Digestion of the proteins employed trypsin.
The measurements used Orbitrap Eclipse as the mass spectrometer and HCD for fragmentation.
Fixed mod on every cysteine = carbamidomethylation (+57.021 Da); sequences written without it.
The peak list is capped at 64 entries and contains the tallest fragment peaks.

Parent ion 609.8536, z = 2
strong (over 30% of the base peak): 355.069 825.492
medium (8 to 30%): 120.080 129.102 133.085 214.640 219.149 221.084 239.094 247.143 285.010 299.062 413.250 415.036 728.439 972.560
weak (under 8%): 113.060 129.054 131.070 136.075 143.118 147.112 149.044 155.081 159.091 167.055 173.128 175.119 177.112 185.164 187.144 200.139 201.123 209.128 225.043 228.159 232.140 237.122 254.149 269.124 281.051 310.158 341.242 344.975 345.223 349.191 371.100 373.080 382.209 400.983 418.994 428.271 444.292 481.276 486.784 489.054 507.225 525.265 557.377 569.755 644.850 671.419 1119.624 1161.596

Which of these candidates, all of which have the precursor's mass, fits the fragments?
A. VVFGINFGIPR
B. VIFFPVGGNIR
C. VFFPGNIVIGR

C.

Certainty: 0.99
Fragment annotation:
120.080: imm(F)
175.119: y1
219.149: a2
232.140: y2
247.143: b2
269.124: internal-PGN
345.223: y3
382.209: internal-PGNI
413.250: y8^2+
444.292: y4
481.276: internal-PGNIV
486.784: y9^2+
557.377: y5
671.419: y6
728.439: y7
825.492: y8
972.560: y9
1119.624: y10